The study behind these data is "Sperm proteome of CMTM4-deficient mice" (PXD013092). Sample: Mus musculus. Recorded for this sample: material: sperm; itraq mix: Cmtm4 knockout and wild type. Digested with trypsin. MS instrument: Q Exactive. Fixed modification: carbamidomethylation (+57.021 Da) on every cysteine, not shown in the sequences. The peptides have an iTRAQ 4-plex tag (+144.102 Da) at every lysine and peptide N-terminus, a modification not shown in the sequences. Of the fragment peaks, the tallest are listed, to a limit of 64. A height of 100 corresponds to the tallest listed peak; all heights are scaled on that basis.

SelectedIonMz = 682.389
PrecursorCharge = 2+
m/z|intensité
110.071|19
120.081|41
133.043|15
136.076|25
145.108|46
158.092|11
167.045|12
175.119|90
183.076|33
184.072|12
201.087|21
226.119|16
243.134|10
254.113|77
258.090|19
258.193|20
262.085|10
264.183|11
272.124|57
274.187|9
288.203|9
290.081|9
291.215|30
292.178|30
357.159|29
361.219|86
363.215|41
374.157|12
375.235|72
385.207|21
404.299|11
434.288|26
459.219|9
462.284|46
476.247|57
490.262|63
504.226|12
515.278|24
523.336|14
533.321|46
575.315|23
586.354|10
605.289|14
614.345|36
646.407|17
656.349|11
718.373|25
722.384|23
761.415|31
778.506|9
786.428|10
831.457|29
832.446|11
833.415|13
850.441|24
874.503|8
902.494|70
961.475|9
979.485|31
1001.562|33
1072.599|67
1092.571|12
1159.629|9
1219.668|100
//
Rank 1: FAVALLDDSIR
ID confidence: very high
PTMs: only the fixed ones; Formula: C59[13C]3H102N15[15N]O18; Calculated monoisotopic mass: 1362.7629 Da; Cleavages seen: 10 of 10; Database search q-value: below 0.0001; Source protein: Aladin (Aaas, P58742); Stretches of unproven order: none
Peaks accounted for: 120.081 -> imm F | 145.108 -> whole tag | 158.092 -> y1-NH3 | 175.119 -> y1 | 264.183 -> a1 | 288.203 -> y2 | 292.178 -> b1 | 363.215 -> b2 | 375.235 -> y3 | 434.288 -> a3 | 462.284 -> b3 | 490.262 -> y4 | 533.321 -> b4 | 605.289 -> y5 | 646.407 -> b5 | 718.373 -> y6 | 831.457 -> y7 | 902.494 -> y8 | 1001.562 -> y9 | 1072.599 -> y10